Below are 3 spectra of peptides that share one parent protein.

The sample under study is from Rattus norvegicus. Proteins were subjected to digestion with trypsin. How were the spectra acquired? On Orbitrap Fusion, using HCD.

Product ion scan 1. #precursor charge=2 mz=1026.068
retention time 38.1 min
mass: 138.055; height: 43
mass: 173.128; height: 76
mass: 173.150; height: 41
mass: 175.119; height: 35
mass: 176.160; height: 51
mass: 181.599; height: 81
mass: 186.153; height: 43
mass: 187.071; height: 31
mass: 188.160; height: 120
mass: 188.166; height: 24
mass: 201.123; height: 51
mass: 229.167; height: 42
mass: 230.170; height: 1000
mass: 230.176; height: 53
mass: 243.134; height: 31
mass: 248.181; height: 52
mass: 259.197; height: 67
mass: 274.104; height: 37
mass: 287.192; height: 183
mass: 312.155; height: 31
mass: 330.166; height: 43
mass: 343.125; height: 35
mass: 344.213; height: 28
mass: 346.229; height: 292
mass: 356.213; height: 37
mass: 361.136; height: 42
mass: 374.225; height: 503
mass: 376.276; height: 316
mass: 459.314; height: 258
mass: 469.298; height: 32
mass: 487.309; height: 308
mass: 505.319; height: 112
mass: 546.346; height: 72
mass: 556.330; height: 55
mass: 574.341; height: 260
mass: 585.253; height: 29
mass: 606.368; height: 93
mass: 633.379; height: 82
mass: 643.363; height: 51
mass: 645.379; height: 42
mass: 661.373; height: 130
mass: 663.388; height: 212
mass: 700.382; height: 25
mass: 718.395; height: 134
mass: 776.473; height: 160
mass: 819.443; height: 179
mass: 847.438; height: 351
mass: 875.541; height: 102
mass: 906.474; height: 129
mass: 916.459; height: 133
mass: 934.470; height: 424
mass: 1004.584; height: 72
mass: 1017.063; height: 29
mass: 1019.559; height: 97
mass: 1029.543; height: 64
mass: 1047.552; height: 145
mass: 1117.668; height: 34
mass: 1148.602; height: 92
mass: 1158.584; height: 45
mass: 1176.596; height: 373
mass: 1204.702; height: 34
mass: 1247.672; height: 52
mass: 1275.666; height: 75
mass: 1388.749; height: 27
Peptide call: (+229.16)-GSISSGESIEVLGTEK(+229.16)
Reliability: confident, 99%
Alternatives: nothing close
Peak identities: 376.276 y1, 505.319 y2, 606.368 y3, 663.388 y4, 776.473 y5, 875.541 y6, 1004.584 y7, 1117.668 y8, 1204.702 y9, 287.192 b1, 374.225 b2, 487.309 b3, 574.341 b4, 661.373 b5, 718.395 b6, 847.438 b7, 934.470 b8, 1047.552 b9, 1176.596 b10, 1275.666 b11, 1388.749 b12, 645.379 y4-H2O, 356.213 b2-H2O, 469.298 b3-H2O, 556.330 b4-H2O, 643.363 b5-H2O, 700.382 b6-H2O, 916.459 b8-H2O, 1029.543 b9-H2O, 1158.584 b10-H2O, 259.197 a1, 346.229 a2, 459.314 a3, 546.346 a4, 633.379 a5, 819.443 a7, 906.474 a8, 1019.559 a9, 1148.602 a10, 1247.672 a11, 1017.063 parent-H2O^2+, 173.128 internal-SI-CO, 187.071 internal-GE, 201.123 internal-SI, 243.134 internal-IE, 274.104 internal-SGE, 312.155 internal-ESI-H2O, 330.166 internal-ESI, 361.136 internal-SSGE, 230.170 whole tag

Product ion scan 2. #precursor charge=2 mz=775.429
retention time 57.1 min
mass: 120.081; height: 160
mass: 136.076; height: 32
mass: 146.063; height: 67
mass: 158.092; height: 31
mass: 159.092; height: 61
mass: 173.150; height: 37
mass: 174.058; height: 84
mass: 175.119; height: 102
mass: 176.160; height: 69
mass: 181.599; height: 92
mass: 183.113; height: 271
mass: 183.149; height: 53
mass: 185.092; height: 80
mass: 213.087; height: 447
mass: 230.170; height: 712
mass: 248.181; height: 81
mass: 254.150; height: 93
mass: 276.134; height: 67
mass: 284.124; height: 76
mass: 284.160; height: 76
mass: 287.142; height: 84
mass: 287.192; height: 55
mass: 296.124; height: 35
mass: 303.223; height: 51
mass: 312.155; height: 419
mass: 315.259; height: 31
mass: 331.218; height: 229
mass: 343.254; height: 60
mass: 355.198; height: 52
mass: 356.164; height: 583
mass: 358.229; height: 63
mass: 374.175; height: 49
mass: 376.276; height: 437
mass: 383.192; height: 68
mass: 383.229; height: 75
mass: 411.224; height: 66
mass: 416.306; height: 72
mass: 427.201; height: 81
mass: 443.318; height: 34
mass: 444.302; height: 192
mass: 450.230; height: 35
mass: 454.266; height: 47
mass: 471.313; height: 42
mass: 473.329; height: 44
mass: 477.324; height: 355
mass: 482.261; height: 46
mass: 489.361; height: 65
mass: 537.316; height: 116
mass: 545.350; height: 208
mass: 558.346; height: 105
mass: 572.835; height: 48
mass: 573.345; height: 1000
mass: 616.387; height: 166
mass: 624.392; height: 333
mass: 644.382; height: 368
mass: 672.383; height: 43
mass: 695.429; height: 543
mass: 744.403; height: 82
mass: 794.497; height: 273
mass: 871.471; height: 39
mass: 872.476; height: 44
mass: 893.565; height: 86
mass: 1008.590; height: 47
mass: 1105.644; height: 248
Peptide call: (+42.01)-MISAPDVVAFTK(+229.16)
Reliability: confident, 99%
Alternatives: nothing close
Peak identities: 376.276 y1, 477.324 y2, 624.392 y3, 695.429 y4, 794.497 y5, 893.565 y6, 1008.590 y7, 1105.644 y8, 174.058 b1, 287.142 b2, 374.175 b3, 356.164 b3-H2O, 427.201 b4-H2O, 146.063 a1, 284.124 internal-APD, 312.155 internal-PDV, 383.192 internal-APDV, 411.224 internal-PDVV, 482.261 internal-PDVVA, 120.081 immonium F, 230.170 whole tag

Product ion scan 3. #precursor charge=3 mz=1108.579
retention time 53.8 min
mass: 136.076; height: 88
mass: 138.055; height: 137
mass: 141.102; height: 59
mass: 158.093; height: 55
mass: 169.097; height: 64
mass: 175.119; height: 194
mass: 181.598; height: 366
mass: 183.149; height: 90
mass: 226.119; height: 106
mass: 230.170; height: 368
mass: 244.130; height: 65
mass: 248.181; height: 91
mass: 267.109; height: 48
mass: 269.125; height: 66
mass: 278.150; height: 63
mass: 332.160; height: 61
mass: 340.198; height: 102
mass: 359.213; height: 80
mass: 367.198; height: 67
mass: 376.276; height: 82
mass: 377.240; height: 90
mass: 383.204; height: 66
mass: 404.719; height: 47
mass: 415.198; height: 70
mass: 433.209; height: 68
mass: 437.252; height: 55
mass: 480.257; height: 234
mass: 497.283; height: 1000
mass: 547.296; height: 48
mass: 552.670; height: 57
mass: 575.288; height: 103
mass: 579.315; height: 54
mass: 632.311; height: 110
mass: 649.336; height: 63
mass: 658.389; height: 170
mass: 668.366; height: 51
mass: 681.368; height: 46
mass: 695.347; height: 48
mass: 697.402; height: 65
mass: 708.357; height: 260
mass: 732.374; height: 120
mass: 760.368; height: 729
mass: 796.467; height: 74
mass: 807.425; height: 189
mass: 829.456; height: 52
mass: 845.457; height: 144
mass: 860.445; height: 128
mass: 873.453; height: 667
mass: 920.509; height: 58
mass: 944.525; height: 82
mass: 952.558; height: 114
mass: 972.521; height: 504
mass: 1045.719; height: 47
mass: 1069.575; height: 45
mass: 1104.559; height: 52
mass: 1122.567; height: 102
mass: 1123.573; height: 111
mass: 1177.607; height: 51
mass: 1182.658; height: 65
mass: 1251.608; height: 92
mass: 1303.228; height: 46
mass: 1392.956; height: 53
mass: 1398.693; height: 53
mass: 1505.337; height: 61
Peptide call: (+229.16)-ESEGQLVPLPTPAYTLSDEDGVVSIPPQR
Reliability: confident, 99%
Alternatives: nothing close
Peak identities: 175.119 y1, 497.283 y4, 697.402 y6, 796.467 y7, 952.558 y9, 1398.693 y13, 359.213 b1, 575.288 b3, 632.311 b4, 760.368 b5, 873.453 b6, 972.521 b7, 1069.575 b8, 1182.658 b9, 158.093 y1-NH3, 383.204 y3-NH3, 480.257 y4-NH3, 340.198 y6-H2O^2+, 547.296 a3, 732.374 a5, 845.457 a6, 944.525 a7, 141.102 internal-PA-CO, 169.097 internal-PA, 226.119 internal-PQ, 332.160 internal-PAY, 367.198 internal-PTPA, 433.209 internal-TPAY, 136.076 immonium Y, 230.170 whole tag

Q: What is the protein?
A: SMCR8-C9orf72 complex subunit (Smcr8, D3ZJR6).

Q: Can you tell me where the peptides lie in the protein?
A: MISAPDVVAFTK (1-12), GSISSGESIEVLGTEK (463-478), ESEGQLVPLPTPAYTLSDEDGVVSIPPQR (588-616).

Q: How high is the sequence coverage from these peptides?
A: 6% of the protein: 57 of 935 residues.